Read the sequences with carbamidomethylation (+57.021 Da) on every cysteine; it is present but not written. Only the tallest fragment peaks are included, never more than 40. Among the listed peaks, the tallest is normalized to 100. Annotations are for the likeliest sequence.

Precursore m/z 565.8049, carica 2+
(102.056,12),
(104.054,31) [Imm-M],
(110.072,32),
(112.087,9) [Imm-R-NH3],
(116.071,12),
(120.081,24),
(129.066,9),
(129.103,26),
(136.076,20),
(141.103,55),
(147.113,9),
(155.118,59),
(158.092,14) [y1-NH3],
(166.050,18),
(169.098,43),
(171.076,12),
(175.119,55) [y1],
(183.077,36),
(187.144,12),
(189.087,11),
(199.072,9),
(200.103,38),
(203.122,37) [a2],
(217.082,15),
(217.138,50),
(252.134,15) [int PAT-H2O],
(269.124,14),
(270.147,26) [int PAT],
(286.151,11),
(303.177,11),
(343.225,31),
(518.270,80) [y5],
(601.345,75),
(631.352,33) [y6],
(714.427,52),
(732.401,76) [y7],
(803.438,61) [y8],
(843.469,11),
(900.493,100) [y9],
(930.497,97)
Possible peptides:
  VMPATIGQASR (confident, 99%)
Chemical formula: C47H83N15O15S | Calculated mass: 1129.5914 Da | Precursor error: +3.4 ppm | Share of listed intensity explained: 40% | Measured neutral mass: 1129.595 Da | Residues whose order the peaks leave open: V1-M2, G7-S10
Probable second peptide in the scan: AQSELGGALQR, charge 2, m/z 565.30; its peaks: 200.10: b2, 303.18: y2, 601.35: y6, 714.43: y7, 843.47: y8, 930.50: y9

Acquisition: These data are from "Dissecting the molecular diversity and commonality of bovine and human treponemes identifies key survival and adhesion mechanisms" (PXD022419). Experimental condition: material: cell pellet. The proteins underwent trypsin digestion. The measurements were made on Q Exactive.